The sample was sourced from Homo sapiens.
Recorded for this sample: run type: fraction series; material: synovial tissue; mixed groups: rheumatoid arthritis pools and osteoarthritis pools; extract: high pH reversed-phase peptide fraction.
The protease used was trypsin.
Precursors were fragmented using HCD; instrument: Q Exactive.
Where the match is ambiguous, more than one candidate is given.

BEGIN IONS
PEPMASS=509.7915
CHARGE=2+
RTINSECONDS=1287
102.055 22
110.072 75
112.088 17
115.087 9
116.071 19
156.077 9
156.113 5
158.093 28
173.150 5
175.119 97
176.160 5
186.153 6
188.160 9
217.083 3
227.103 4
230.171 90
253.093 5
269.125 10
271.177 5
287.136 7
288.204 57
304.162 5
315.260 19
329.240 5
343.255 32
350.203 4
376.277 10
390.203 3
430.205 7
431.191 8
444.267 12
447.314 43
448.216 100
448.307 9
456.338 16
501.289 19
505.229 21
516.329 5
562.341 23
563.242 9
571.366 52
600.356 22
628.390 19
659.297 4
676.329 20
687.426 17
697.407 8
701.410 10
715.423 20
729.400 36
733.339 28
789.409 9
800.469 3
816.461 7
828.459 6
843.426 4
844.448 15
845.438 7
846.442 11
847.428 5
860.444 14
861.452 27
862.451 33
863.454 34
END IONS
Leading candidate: (tmt)-LLDGSER (almost certain)
Modified residues: a TMT 6/10/11-plex tag on the N-terminus
Formula: C40[13C]4H76N11[15N]O15
Share of listed intensity explained: 48%
Backbone bonds with an ion: 6 of 6
Precursor neutral mass: 1017.568 Da
Termini: one end was not made by the enzyme
Residues the ladder does not order: none
Explained peaks: 448.216 (y4), 175.119 (y1), 230.171 (intact tag), 571.366 (b3), 343.255 (b1), 158.093 (y1-17), 102.055 (immonium E), 715.423 (b5), 676.329 (y6), 628.390 (b4), 315.260 (a1), 687.426 (a5), 112.088 (immonium R-17), 456.338 (b2), 563.242 (y5), 697.407 (b5-18), 431.191 (y4-17), 287.136 (y2-17), 430.205 (y4-18), 304.162 (y2), 659.297 (y6-17)